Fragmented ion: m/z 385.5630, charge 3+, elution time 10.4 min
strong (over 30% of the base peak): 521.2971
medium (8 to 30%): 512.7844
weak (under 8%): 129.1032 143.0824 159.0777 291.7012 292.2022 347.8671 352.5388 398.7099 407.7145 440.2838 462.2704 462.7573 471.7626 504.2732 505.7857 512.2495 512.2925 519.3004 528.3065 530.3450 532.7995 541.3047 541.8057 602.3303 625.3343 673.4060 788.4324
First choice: IPREEQRKV (98%)
Monoisotopic mass: 1153.6568 Da
Mass error: +9.0 ppm
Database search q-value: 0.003
Protein: ATP-dependent RNA helicase A (DHX9, Q08211)
Location: 690-698
Taxon: Homo sapiens
Order not fixed by the main ion series: P2-R3, Q6-K8
Assigned peaks: 347.87 = y8 3+ | 512.25 = internal-PREE | 512.29 = y8-H2O 2+ | 512.78 = y8-NH3 2+ | 519.30 = b8 2+ | 521.30 = y8 2+ | 530.35 = y4 | 625.33 = b5 | 788.43 = y6

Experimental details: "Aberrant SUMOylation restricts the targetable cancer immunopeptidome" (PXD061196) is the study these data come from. The analysed material came from Homo sapiens. Conditions of this sample: strain: Karpas-1106P; material: cells (cell line); health: primary mediastinal large B-cell lymphoma; extract: HLA class-I bound peptides (W6/32 immunopurification). No protease was added before measurement. Fragmentation by HCD; spectra measured on Q Exactive.